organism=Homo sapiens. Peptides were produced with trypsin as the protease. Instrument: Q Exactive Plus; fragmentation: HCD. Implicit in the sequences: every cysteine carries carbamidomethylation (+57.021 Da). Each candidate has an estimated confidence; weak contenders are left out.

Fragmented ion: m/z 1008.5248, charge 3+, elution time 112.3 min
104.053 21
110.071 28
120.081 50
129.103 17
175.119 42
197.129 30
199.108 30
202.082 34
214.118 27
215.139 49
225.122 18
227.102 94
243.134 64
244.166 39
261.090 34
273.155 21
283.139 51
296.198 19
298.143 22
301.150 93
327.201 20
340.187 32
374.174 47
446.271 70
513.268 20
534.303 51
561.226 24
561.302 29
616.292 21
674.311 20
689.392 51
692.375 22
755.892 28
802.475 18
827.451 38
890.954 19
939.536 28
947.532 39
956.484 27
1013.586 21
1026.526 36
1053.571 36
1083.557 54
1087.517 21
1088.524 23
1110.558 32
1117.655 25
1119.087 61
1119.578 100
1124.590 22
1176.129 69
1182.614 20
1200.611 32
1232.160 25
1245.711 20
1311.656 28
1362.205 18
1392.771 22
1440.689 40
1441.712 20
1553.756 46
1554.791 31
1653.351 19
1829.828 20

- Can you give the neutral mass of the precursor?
  It is 3022.553 Da, since (m/z − 1.00728) × 3 gives that value.

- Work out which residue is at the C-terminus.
  The residue is arginine (R).

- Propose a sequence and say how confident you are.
  NSVMELIANGTLNILEEENHIKDALSR
Reliability: 0.99

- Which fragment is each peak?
  M immonium	104.053
H immonium	110.071
y1	175.119
internal-TL-H2O	197.129
b2	202.082
internal-TL	215.139
internal-EL-H2O	225.122
internal-EL	243.134
internal-ME	261.090
a3	273.155
b3-H2O	283.139
b3	301.150
internal-MEL	374.174
y4	446.271
b5	561.226
y5	561.302
b6	674.311
y6	689.392
y7	802.475
y15++	890.954
y8	939.536
y18++	1026.526
y9	1053.571
y19++	1083.557
y20-NH3++	1110.558
y20++	1119.087
y10	1182.614
y22++	1232.160
y11	1311.656
y24++	1362.205
y12	1440.689

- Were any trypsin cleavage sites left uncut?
  Count: 1. Location: after K22.

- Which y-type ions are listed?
  y1, y4, y5, y6, y7, y8, y9, y10, y11, y12, y15, y18, y19, y20, y22 and y24.